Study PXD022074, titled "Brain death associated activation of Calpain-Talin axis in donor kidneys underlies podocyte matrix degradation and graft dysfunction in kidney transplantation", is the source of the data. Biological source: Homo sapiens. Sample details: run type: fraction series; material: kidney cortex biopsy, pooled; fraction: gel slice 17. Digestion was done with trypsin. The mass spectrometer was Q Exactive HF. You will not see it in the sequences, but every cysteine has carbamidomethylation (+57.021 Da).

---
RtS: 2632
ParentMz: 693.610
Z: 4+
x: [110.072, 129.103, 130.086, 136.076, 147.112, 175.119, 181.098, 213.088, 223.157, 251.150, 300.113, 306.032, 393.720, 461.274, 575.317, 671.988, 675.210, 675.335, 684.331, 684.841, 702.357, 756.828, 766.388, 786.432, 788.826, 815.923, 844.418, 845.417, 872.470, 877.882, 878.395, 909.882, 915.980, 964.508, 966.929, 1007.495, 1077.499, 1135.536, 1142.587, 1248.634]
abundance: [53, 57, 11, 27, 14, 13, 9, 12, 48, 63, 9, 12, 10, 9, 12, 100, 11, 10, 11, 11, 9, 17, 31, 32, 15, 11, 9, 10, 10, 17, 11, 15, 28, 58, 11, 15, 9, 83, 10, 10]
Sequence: M(ox)KVTVGPDPSLVYRPDVDPEVAKDK - 90%
Chemical formula: C122H199N31O40S | Monoisotopic mass: 2770.4211 Da | Matched intensity: 37% | Protein: Inositol oxygenase (MIOX, Q9UGB7) | Measured neutral mass: 2770.411 Da
Fragment ions:
mz,ion
129.103,y1-H2O
130.086,y1-NH3
136.076,imm Y
147.112,y1
393.720,y7++
461.274,y4
575.317,b5
702.357,b13++
766.388,y13++
786.432,y7
815.923,y14++
844.418,b8
845.417,b8 iso1
872.470,y15++
915.980,y16++
964.508,y17++